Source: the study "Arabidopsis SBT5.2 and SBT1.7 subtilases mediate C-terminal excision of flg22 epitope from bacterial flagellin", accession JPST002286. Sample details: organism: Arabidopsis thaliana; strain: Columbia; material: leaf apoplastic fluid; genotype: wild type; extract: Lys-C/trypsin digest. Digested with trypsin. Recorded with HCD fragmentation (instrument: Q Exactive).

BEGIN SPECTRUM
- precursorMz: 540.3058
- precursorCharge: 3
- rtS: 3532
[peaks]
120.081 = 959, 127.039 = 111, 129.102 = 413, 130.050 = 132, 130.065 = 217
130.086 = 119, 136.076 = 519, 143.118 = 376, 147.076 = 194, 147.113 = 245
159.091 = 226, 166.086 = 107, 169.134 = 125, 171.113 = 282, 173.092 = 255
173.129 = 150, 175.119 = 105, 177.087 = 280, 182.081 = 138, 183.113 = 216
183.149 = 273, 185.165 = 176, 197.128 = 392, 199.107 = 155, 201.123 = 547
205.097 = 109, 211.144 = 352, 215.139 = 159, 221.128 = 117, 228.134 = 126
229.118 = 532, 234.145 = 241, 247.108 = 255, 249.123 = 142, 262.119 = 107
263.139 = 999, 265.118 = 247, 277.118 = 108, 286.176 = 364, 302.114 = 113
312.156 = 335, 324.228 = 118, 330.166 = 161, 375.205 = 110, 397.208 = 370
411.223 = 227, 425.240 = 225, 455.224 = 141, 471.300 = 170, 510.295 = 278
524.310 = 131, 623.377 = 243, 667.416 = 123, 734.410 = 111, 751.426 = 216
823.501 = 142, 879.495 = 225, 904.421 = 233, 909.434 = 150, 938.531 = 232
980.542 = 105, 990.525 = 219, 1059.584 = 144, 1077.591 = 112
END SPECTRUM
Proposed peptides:
* IDITVPTGAQIIYSK 0.98
Modified residues: none
Elemental formula: C74H123N17O23
Mass error: -1.4 ppm
Bonds covered: 9 of 14
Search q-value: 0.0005
Protein: 20 kDa chaperonin, chloroplastic (CPN20, O65282)
Fragment annotation: 201.12 = a2, 229.12 = b2, 136.08 = imm Y, 129.10 = y1-18, 397.21 = y3, 312.16 = int(DIT-18), 510.30 = y4, 147.11 = y1, 623.38 = y5, 234.15 = y2, 425.24 = b4-18, 879.50 = y8, 330.17 = int(DIT), 199.11 = y3^2, 1059.58 = y10-18, 455.22 = int(PTGAQ), 524.31 = b5-18, 130.09 = y1-17, 1077.59 = y10, 734.41 = y6-17, 980.54 = y9